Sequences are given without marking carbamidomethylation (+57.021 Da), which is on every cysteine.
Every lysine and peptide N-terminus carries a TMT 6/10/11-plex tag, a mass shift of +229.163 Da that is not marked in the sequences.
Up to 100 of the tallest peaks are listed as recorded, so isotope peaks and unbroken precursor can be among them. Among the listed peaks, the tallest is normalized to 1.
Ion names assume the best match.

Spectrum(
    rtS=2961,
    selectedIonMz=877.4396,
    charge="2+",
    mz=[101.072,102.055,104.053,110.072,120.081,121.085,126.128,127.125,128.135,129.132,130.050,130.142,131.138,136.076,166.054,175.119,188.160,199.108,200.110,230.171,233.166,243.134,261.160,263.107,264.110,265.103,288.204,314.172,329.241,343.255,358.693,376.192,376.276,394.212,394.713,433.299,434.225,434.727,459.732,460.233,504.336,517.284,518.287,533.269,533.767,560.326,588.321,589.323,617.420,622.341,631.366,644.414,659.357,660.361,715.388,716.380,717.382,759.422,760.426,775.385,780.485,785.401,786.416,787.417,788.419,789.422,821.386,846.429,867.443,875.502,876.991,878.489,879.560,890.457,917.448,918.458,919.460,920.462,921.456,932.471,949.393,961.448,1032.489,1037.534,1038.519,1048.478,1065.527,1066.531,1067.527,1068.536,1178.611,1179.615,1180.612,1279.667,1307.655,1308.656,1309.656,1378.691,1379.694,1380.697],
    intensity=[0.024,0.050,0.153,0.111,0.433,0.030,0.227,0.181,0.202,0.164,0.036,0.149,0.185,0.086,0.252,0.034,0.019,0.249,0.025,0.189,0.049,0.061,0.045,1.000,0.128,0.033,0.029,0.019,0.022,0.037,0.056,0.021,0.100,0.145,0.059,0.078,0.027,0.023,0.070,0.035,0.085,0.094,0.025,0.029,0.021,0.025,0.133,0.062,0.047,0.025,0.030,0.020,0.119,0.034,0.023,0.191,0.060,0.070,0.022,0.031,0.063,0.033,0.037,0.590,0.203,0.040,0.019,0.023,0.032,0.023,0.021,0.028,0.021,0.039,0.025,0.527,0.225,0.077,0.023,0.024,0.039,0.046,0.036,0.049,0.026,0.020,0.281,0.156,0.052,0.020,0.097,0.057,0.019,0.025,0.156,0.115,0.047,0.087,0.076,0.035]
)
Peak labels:
m/z 166.054: y1
m/z 263.107: y2
m/z 376.192: y3
m/z 517.284: b3
m/z 588.321: b4
m/z 659.357: b5
m/z 716.380: b6
m/z 787.417: b7
m/z 918.458: b8
m/z 1065.527: b9
m/z 1178.611: b10
m/z 1307.655: b11
m/z 1378.691: b12
m/z 199.108: y2-CH4SO
m/z 560.326: a4
m/z 631.366: a5
m/z 759.422: a7
m/z 890.457: a8
m/z 1037.534: a9
m/z 1279.667: a11
m/z 233.166: internal-FL-CO
m/z 243.134: internal-LE
m/z 261.160: internal-FL
m/z 314.172: internal-LEA
m/z 102.055: imm(E)
m/z 104.053: imm(M)
m/z 120.081: imm(F)
m/z 230.171: intact tag
m/z 126.128: reporter ion
m/z 127.125: reporter ion
m/z 128.135: reporter ion
m/z 129.132: reporter ion
m/z 130.142: reporter ion
m/z 131.138: reporter ion
m/z 121.085: imm(F) M+1
m/z 200.110: y2-CH4SO M+1
m/z 264.110: y2 M+1
m/z 518.287: b3 M+1
m/z 589.323: b4 M+1
m/z 660.361: b5 M+1
m/z 717.382: b6 M+1
m/z 760.426: a7 M+1
m/z 788.419: b7 M+1
m/z 789.422: b7 M+2
m/z 919.460: b8 M+1
m/z 920.462: b8 M+2
m/z 1066.531: b9 M+1
m/z 1067.527: b9 M+2
m/z 1068.536: b9 M+3
m/z 1179.615: b10 M+1
m/z 1180.612: b10 M+2
m/z 1308.656: b11 M+1
m/z 1309.656: b11 M+2
m/z 1379.694: b12 M+1
m/z 1380.697: b12 M+2
Putative IDs:
- GTEAAGAMFLEAIPM[+15.9949], medium, 75%
- GTEAAGAMFLEAIP[+15.9949]M, very low, 25%
Source protein: Alpha-1-antitrypsin (SERPINA1, P01009)
Location: 368-382
Protein's organism: Homo sapiens
Neutral mass: 1752.865 Da

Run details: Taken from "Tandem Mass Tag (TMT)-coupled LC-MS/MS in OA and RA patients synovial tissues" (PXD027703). The sample under study is from Homo sapiens. Conditions of this sample: run type: fraction series; material: synovial tissue; mixed groups: rheumatoid arthritis pools and osteoarthritis pools; extract: high pH reversed-phase peptide fraction. Protein digestion was performed with trypsin. MS/MS on Q Exactive, fragmentation by HCD.